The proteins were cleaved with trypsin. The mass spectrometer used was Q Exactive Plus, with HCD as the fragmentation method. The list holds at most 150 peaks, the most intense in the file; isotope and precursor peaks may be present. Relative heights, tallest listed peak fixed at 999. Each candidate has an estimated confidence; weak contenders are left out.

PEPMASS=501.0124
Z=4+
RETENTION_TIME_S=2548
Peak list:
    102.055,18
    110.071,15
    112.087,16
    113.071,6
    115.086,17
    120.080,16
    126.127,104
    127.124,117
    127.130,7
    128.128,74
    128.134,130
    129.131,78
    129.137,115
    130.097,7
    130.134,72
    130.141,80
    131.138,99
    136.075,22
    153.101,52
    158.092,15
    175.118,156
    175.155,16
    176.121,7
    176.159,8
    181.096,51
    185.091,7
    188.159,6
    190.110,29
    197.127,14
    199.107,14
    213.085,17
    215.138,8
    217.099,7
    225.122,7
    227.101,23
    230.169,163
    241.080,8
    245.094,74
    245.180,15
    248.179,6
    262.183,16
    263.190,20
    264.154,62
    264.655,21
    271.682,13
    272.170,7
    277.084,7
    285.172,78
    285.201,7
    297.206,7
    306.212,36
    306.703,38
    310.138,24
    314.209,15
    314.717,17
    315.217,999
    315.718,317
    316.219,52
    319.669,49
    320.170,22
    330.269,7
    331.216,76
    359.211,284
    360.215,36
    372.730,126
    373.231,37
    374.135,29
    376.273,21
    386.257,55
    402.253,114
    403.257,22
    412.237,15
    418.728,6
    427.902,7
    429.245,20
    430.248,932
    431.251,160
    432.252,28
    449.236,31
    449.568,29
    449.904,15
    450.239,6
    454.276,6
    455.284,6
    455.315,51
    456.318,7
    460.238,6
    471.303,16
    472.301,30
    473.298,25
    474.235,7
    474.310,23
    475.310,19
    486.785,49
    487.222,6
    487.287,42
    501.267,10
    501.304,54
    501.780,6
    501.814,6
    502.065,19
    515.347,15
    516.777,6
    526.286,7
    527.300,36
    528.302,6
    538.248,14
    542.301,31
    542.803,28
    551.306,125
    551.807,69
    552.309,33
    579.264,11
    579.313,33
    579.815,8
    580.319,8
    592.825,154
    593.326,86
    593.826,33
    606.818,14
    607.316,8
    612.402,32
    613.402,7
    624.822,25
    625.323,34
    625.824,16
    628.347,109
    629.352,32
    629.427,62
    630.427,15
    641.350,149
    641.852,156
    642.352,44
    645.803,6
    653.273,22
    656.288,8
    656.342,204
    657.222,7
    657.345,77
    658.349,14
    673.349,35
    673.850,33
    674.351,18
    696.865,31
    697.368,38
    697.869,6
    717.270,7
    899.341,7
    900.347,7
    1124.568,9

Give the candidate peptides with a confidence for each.
[+229.1629]-EAPEPM[+15.9949]ELDDPK[+229.1629]R, probability 0.99

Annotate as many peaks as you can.
y(3)++ = 315.217, b(2) = 430.248, y(3)++ isotope = 315.718, b(1) = 359.211, b(4) = 656.342, whole tag = 230.169, b(2) isotope = 431.251, y(1) = 175.118, y(9)-CH4SO++ isotope = 641.852, y(8)-CH4SO++ = 592.825, y(9)-CH4SO++ = 641.350, reporter = 128.134, y(4)++ = 372.730, y(7)++ = 551.306, reporter = 127.124, reporter = 129.137, a(2) = 402.253, a(4) = 628.347, reporter = 126.127, reporter = 131.138, y(8)-CH4SO++ isotope = 593.326, reporter = 130.141, reporter = 129.131, b(4) isotope = 657.345, a(1) = 331.216, int(PM[+15.9949]) = 245.094, reporter = 128.128, reporter = 130.134, y(7)++ isotope = 551.807, y(3) = 629.427, y(3)++ 2nd isotope = 316.219, int(PK[+229.1629]) = 455.315, y(6)++ = 486.785, y(9)-CH4SO++ 2nd isotope = 642.352, y(6)++ isotope = 487.287, y(3)-NH3++ = 306.703, y(4)++ isotope = 373.231, b(3) = 527.300, b(1) isotope = 360.215, y(9)++ = 673.349, y(8)++ isotope = 625.323, y(8)-CH4SO++ 2nd isotope = 593.826, y(9)++ isotope = 673.850, y(7)++ 2nd isotope = 552.309, y(3)-NH3 = 612.402, a(4) isotope = 629.352, y(7)-H2O++ = 542.301, y(9)+++ = 449.236, int(EPM[+15.9949]) = 374.135, y(9)+++ isotope = 449.568, b(2) 2nd isotope = 432.252, y(7)-H2O++ isotope = 542.803, y(8)++ = 624.822, int(PE) = 227.101, a(2) isotope = 403.257, y(9)++ 2nd isotope = 674.351, imm. E = 102.055, int(DP) = 213.085, y(8)++ 2nd isotope = 625.824, imm. R-NH3 = 112.087, y(1)-NH3 = 158.092, b(2)-H2O = 412.237, y(3) isotope = 630.427, y(9)+++ 2nd isotope = 449.904, y(2)-NH3 = 515.347, int(PE-CO) = 199.107, b(4) 2nd isotope = 658.349, y(1) isotope = 176.121, int(PM[+15.9949]ELDD) = 717.270, int(PK[+229.1629]) isotope = 456.318, int(DP-CO) = 185.091, int(M[+15.9949]E) = 277.084, reporter = 127.130, y(3)-NH3 isotope = 613.402, int(PM[+15.9949]-CO) = 217.099, b(3) isotope = 528.302, int(PM[+15.9949]EL) = 487.222, y(9)+++ 3rd isotope = 450.239

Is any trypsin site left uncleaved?
1 (after K12).